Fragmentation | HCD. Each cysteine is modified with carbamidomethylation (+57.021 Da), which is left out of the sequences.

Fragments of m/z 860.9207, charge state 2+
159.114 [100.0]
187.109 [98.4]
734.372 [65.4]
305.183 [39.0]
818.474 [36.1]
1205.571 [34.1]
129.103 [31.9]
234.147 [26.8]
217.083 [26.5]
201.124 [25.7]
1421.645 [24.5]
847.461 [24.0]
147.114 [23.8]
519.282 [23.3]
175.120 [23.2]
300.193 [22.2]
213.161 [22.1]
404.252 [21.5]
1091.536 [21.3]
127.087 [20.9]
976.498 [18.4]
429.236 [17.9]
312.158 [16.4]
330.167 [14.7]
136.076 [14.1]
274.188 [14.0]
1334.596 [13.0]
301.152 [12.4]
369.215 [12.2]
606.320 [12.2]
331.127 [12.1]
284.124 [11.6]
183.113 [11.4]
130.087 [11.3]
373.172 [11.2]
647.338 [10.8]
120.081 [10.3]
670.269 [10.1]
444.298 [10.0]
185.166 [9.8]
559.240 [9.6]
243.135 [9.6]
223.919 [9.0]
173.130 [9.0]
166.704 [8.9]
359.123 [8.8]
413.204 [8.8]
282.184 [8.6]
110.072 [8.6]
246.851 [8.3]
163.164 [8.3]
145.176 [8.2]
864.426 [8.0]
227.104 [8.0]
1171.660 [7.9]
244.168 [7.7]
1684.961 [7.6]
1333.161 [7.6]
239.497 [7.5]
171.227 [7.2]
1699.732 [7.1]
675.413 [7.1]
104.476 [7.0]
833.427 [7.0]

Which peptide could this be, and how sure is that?
SVLSENDELSQDVASK, probability 99%

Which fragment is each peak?
y1-H2O = 129.103 | y1-NH3 = 130.087 | y1 = 147.114 | a2 = 159.114 | internal LS-CO = 173.130 | internal LS-H2O = 183.113 | internal VL-CO = 185.166 | b2 = 187.109 | internal LS = 201.124 | internal VL = 213.161 | internal SE = 217.083 | y2 = 234.147 | internal EL = 243.135 | b3-H2O = 282.184 | b3 = 300.193 | y3 = 305.183 | internal LSE-H2O = 312.158 | internal LSE = 330.167 | internal SEN = 331.127 | internal END = 359.123 | b4-H2O = 369.215 | internal DVAS = 373.172 | y4 = 404.252 | internal VLSE = 429.236 | y5 = 519.282 | y6 = 647.338 | y7 = 734.372 | y8 = 847.461 | y9 = 976.498 | y10 = 1091.536 | y11 = 1205.571 | y13 = 1421.645